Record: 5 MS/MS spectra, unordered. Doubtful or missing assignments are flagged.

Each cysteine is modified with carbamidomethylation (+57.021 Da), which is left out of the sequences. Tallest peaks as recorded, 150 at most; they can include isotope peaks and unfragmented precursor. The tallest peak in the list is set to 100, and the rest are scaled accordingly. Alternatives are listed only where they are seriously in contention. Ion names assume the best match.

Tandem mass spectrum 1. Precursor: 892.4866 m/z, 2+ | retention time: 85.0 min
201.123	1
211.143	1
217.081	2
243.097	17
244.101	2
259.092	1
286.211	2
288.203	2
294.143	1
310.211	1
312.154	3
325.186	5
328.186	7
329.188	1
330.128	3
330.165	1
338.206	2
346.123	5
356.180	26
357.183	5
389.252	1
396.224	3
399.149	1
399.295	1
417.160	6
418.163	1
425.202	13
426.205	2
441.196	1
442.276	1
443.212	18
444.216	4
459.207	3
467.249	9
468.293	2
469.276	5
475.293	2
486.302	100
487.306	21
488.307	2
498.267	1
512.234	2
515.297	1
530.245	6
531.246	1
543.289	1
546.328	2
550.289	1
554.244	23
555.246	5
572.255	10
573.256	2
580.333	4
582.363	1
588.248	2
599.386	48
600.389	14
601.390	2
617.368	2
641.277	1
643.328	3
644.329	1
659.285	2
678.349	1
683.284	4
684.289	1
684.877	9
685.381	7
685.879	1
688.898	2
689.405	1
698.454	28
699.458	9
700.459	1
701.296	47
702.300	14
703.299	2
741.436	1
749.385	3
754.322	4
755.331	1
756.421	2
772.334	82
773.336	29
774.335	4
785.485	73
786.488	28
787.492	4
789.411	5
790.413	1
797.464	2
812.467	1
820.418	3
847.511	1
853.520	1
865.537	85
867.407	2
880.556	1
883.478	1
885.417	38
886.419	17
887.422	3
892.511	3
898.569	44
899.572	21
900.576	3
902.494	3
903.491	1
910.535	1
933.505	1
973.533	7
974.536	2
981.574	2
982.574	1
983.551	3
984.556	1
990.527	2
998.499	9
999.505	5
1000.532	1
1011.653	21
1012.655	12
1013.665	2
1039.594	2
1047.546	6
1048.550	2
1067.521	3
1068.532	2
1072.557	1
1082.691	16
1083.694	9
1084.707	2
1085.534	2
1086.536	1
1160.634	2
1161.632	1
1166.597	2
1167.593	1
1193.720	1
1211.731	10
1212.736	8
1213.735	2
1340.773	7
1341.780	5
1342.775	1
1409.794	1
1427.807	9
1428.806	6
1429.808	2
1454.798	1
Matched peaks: internal LS (201.12), internal LP (211.14), internal SE (217.08), internal EE (259.09), y2 (288.20), internal VLP (310.21), internal ELS-H2O (312.15), internal EEA (330.13), internal ELS (330.17), internal SEE (346.12), y3 (389.25), internal SEEA (417.16), internal SEEA M+1 (418.16), internal EEAL (443.21), internal EEAL M+1 (444.22), internal ELSE (459.21), y4-H2O (468.29), y4-NH3 (469.28), y4 (486.30), y4 M+1 (487.31), y4 M+2 (488.31), y5-NH3 (582.36), y5 (599.39), y5 M+1 (600.39), y5 M+2 (601.39), y6 (698.45), y6 M+1 (699.46), y6 M+2 (700.46), y7 (785.49), y7 M+1 (786.49), y7 M+2 (787.49), y8-H2O (880.56), prec-H2O 2+ (883.48), y8 (898.57), y8 M+1 (899.57), y8 M+2 (900.58), y9 (1011.65), y9 M+1 (1012.66), y9 M+2 (1013.67), y10 (1082.69), y10 M+1 (1083.69), y11-H2O (1193.72), y11 (1211.73), y11 M+1 (1212.74), y11 M+2 (1213.74), y12 (1340.77), y12 M+1 (1341.78), y12 M+2 (1342.78), y13-H2O (1409.79), y13 (1427.81), y13 M+1 (1428.81), y13 M+2 (1429.81)
Leading candidate: (+43.01)-AELSEEALLSVLPTIR, very strong
Formula: C78H134N20O27
Calculated monoisotopic mass: 1782.9727 Da
Explained intensity: 48%
From protein: Ubiquitin carboxyl-terminal hydrolase 5 (USP5, P45974)

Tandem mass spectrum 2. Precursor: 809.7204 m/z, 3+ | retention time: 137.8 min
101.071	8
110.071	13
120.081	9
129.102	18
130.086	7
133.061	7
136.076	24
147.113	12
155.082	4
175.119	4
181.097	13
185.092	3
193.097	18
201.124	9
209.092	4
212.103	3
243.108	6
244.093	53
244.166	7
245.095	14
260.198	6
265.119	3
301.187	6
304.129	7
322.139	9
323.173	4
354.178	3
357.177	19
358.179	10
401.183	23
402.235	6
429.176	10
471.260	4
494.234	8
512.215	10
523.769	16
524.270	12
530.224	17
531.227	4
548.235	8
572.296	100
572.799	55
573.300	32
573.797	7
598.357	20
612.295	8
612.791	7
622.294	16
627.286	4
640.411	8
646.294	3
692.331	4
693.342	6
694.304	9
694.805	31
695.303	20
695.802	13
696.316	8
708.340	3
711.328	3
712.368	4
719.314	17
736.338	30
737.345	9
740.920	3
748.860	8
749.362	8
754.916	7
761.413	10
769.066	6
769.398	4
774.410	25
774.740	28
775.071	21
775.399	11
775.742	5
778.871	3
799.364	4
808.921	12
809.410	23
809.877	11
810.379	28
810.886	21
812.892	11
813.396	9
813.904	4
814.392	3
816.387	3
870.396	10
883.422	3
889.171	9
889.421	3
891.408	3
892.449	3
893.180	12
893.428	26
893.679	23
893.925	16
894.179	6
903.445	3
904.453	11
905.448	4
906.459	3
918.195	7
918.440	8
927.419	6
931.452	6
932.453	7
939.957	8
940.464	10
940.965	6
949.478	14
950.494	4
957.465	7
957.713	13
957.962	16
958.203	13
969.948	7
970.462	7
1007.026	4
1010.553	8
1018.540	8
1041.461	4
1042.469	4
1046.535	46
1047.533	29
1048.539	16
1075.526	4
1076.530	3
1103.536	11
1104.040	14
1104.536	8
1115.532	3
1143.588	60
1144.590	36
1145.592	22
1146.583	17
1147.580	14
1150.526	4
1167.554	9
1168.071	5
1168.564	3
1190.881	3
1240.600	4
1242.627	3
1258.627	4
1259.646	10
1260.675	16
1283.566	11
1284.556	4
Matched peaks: imm Q (101.07), y1-H2O (129.10), y1-NH3 (130.09), imm Y (136.08), y1 (147.11), b2-H2O (209.09), internal AGN (243.11), y2 (244.17), y3 (301.19), internal GYT-H2O (304.13), internal GYT (322.14), internal PPGA (323.17), y4 (402.24), b4-H2O (429.18), internal PPGAGN (494.23), y10 2+ (523.77), y10 2+ M+1 (524.27), b5-H2O (530.22), b5-H2O M+1 (531.23), b5 (548.24), y11 2+ (572.30), y11 2+ M+1 (572.80), y11 2+ M+2 (573.30), y11 2+ M+3 (573.80), y6 (598.36), b6-H2O (627.29), y13 2+ (693.34), y7 (761.41), y15 2+ (778.87), b8 (799.36), b9 (870.40), y8 (892.45), b10 (927.42), y19-NH3 2+ (931.45), y9-NH3 (932.45), y19 2+ (939.96), y19 2+ M+1 (940.46), y19 2+ M+2 (940.97), y9 (949.48), b11 (1041.46), b11 M+1 (1042.47), y10 (1046.54), y10 M+1 (1047.53), y10 M+2 (1048.54), y11 (1143.59), y11 M+1 (1144.59), y11 M+2 (1145.59), y12-NH3 (1240.60), b13 (1283.57)
Leading candidate: EPGYTPPGAGNQNPPGMYPVTGPK at M+1, strong
Formula: C108H160N28O34S
Calculated monoisotopic mass: 2425.1372 Da
Explained intensity: 42%
From protein: Lipoma-preferred partner (LPP, Q93052)

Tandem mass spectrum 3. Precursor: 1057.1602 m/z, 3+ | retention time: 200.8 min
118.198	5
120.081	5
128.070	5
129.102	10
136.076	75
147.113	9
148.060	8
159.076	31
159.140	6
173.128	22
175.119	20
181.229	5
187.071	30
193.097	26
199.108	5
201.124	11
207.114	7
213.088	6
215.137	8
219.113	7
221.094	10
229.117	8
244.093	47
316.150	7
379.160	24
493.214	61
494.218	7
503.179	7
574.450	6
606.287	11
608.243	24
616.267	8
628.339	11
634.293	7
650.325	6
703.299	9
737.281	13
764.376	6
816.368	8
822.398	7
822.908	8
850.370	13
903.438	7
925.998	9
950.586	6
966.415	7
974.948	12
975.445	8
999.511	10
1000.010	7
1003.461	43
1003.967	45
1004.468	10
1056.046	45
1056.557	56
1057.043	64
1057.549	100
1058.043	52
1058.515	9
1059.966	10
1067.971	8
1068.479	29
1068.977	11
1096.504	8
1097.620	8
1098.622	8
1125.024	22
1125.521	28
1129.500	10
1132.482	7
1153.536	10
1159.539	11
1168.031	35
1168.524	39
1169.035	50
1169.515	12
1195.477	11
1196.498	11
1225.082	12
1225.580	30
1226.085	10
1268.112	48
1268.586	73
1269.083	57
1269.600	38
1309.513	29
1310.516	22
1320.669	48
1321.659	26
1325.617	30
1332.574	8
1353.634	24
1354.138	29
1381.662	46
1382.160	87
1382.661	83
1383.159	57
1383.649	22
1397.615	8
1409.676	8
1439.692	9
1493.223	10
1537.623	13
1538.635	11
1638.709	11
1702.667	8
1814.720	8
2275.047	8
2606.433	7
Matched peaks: imm Y (136.08), a2 (159.08), internal LS-CO (173.13), y1 (175.12), b2 (187.07), internal LS (201.12), internal DI (229.12), b3 (244.09), y4 (493.21), y4 M+1 (494.22), b6-H2O (503.18), a7 (606.29), y5 (608.24), b7-H2O (616.27), b7 (634.29), b8-H2O (703.30), y6 (737.28), y7 (850.37), b10-H2O (903.44), y17-NH3 2+ (966.42), y17 2+ (974.95), y17 2+ M+1 (975.45), y18 2+ (1003.46), y18 2+ M+1 (1003.97), y18 2+ M+2 (1004.47), y19 2+ (1067.97), y19 2+ M+1 (1068.48), y19 2+ M+2 (1068.98), y21-NH3 2+ (1159.54), y21 2+ (1168.03), y21 2+ M+1 (1168.52), y21 2+ M+2 (1169.04), y10 (1195.48), y23 2+ (1268.11), y11 (1309.51), y11 M+1 (1310.52), y26 2+ (1381.66), y26 2+ M+1 (1382.16), y26 2+ M+2 (1382.66), y26 2+ M+3 (1383.16), y13 (1537.62), y13 M+1 (1538.64)
Leading candidate: DAGYGGLSLSIEGPSKVDINTEDLEDGTCR at M+1, strong
Formula: C131H210N36O53S
Calculated monoisotopic mass: 3167.4565 Da
Explained intensity: 49%
From protein: Filamin-A (FLNA, P21333)

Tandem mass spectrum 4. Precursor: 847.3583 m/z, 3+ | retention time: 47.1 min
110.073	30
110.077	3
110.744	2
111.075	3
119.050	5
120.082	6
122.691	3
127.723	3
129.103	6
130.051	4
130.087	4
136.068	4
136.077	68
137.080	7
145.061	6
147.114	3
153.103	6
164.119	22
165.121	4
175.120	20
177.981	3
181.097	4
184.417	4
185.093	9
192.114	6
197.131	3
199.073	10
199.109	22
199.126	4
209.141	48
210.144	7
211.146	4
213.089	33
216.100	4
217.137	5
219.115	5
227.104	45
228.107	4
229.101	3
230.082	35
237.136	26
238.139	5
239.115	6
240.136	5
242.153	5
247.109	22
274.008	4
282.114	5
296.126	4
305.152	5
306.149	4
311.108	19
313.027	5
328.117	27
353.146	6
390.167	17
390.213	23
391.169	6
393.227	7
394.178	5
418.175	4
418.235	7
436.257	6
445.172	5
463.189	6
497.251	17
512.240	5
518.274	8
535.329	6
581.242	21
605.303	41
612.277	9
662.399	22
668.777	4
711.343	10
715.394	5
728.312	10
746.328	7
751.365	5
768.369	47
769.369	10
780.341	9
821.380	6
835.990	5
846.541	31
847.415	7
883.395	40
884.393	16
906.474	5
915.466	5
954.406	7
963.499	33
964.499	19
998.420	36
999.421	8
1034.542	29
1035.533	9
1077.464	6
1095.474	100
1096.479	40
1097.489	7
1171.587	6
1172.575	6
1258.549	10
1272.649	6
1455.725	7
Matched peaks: imm F (120.08), imm Y (136.08), imm Y M+1 (137.08), y1 (175.12), internal GGT (216.10), b2-CH4SO (247.11), b2 (311.11), internal PDD (328.12), internal PEY (390.17), y4 (390.21), internal PEY M+1 (391.17), b3-CH4SO (394.18), y5 (518.27), y6 (605.30), y7 (768.37), y7 M+1 (769.37), b7-CH4SO (780.34), y8 (883.40), y8 M+1 (884.39), y9 (998.42), y9 M+1 (999.42), y10-H2O (1077.46), y10 (1095.47), y10 M+1 (1096.48), y10 M+2 (1097.49), y11 (1258.55)
Leading candidate: YM(+15.99)FPMGTPDPEYPDDYSQGGTR, strong
Formula: C111H154N26O39S2
Calculated monoisotopic mass: 2539.0308 Da
Explained intensity: 44%
From protein: Alkaline phosphatase, germ cell type (ALPG, P10696)

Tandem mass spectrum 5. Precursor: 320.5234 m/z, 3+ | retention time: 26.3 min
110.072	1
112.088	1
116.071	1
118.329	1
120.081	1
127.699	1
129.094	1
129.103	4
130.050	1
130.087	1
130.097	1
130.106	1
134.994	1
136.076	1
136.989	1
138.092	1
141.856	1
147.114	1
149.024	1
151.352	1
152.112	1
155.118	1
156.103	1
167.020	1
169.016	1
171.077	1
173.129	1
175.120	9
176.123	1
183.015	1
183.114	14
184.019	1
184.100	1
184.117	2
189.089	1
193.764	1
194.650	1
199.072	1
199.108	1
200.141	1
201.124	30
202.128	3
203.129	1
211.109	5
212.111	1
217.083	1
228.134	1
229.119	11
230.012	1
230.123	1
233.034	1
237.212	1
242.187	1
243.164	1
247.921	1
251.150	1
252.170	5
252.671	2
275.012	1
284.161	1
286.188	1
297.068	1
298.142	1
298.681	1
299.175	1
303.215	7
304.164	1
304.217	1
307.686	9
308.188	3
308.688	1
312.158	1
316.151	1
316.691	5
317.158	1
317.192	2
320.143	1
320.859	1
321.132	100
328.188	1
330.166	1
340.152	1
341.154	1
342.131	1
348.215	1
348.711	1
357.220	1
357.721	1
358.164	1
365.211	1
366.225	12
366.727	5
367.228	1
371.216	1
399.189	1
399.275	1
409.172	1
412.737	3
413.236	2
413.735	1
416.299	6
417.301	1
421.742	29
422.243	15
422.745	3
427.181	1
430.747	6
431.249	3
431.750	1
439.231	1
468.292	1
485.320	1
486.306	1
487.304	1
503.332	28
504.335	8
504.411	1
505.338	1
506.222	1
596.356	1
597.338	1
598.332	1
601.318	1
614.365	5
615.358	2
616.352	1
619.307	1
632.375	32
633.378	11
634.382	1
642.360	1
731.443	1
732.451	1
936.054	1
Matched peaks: imm R-NH3 (112.09), y2 2+ (152.11), y1 (175.12), y1 M+1 (176.12), internal ES-CO (189.09), internal ES-H2O (199.07), y3-NH3 2+ (200.14), a2 (201.12), a2 M+1 (202.13), a2 M+2 (203.13), b2-H2O (211.11), b2-H2O M+1 (212.11), internal ES (217.08), b2 (229.12), b2 M+1 (230.12), internal LK (242.19), y4-H2O 2+ (243.16), y4 2+ (252.17), y4 2+ M+1 (252.67), y2-NH3 (286.19), internal VES-H2O (298.14), y2 (303.22), y2 M+1 (304.22), y5-H2O 2+ (307.69), y5-H2O 2+ M+1 (308.19), y5-H2O 2+ M+2 (308.69), internal ESL-H2O (312.16), internal VES (316.15), y5 2+ (316.69), y5 2+ M+1 (317.19), b3 (328.19), internal ESL (330.17), internal EVE-H2O (340.15), internal EVE-H2O M+1 (341.15), y6-H2O 2+ (357.22), y6-H2O 2+ M+1 (357.72), internal EVE (358.16), y6 2+ (366.23), y6 2+ M+1 (366.73), y6 2+ M+2 (367.23), y3-NH3 (399.28), y3 (416.30), y3 M+1 (417.30), y7-H2O 2+ (421.74), y7-H2O 2+ M+1 (422.24), y7-H2O 2+ M+2 (422.75), y7 2+ (430.75), y7 2+ M+1 (431.25), y7 2+ M+2 (431.75), y4-H2O (485.32), y4-NH3 (486.31), y4-NH3 M+1 (487.30), y4 (503.33), y4 M+1 (504.34), y4 M+2 (505.34), y5-H2O (614.37), y5 (632.38), y5 M+1 (633.38), y5 M+2 (634.38), y6 (731.44), y6 M+1 (732.45)
Leading candidate: VEVESLKR, weak; or VEVESIKR, weak
Mass alone cannot separate the I and L versions.

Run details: The sample was prepared from Homo sapiens. The peptides come from proteins digested with trypsin. The spectra were recorded with HCD fragmentation.